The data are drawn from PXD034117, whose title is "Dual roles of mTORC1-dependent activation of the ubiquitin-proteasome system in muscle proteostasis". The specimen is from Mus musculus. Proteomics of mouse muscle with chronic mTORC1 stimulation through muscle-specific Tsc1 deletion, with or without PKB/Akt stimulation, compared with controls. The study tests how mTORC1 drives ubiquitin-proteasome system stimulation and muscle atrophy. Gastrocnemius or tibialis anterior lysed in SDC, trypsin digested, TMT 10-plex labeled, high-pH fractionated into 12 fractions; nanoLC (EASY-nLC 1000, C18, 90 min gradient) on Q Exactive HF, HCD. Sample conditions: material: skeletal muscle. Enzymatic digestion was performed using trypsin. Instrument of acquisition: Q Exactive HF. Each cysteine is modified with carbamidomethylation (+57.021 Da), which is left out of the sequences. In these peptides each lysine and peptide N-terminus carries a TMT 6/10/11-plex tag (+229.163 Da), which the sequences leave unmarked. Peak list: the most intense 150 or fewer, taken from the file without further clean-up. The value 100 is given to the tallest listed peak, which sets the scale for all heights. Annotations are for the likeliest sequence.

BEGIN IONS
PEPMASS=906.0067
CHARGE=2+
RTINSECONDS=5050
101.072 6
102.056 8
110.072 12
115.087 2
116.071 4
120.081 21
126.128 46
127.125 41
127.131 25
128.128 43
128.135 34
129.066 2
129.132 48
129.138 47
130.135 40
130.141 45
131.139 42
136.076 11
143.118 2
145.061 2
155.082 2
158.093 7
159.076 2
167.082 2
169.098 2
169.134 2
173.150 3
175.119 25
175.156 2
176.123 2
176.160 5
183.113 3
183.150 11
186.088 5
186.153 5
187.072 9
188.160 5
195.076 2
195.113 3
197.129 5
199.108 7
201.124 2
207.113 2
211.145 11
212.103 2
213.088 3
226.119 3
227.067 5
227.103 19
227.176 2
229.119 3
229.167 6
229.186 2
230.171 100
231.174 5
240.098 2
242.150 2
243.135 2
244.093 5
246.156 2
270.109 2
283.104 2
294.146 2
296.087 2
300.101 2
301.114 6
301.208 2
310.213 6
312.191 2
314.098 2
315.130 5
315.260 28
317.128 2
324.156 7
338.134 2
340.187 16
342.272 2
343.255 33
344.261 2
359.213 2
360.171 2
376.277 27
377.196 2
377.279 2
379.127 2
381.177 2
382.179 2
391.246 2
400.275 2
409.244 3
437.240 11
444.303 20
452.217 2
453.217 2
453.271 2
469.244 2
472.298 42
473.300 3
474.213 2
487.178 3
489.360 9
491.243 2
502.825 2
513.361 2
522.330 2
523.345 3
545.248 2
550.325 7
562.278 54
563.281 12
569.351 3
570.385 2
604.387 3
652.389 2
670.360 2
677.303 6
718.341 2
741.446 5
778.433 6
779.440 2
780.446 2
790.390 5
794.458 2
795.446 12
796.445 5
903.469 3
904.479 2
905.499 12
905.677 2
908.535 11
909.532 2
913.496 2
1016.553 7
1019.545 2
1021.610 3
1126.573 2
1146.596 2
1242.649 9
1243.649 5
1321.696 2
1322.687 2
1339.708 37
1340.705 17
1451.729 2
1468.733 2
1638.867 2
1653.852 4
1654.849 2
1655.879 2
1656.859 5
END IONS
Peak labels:
175.119  y1
246.156  y2
377.196  y3
491.243  y4
562.278  y5
677.303  y6
790.390  y7
903.469  y8
1016.553  y9
1242.649  y11
1339.708  y12
670.360  y12++
343.255  b1
472.298  b2
569.351  b3
795.446  b5
908.535  b6
1021.610  b7
158.093  y1-NH3
360.171  y3-NH3
474.213  y4-NH3
545.248  y5-NH3
1321.696  y12-H2O
1451.729  y13-NH3
315.260  a1
444.303  a2
159.076  int DA-CO
186.088  int AN
187.072  int DA
195.113  int PP
199.108  int EP-CO
201.124  int LD-CO
227.103  int EP
227.176  int LI
229.119  int LD
243.135  int EL
301.114  int DAN
317.128  int ANM
324.156  int EPP
340.187  int PEL
437.240  int PPEL
453.271  int PELI
550.325  int PPELI
102.056  imm(E)
230.171  whole tag
126.128  reporter
127.125  reporter
127.131  reporter
128.128  reporter
128.135  reporter
129.132  reporter
129.138  reporter
130.135  reporter
130.141  reporter
131.139  reporter
176.123  y1 isotope
231.174  whole tag isotope
344.261  b1 isotope
473.300  b2 isotope
563.281  y5 isotope
796.445  b5 isotope
904.479  y8 isotope
909.532  b6 isotope
1243.649  y11 isotope
1340.705  y12 isotope
Leading candidate: LEPPELILDANMAR - confident
PTMs: only the fixed ones | Chemical formula: C77[13C]4H136N19[15N]O24S | Error: +7.0 ppm | Matched intensity: 76% | Bonds covered: 12 of 13 | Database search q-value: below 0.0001 | From protein: Titin (Ttn, A2ASS6) | Location: 19002-19015 | Taxon: Mus musculus | Stretches of unproven order: P4-E5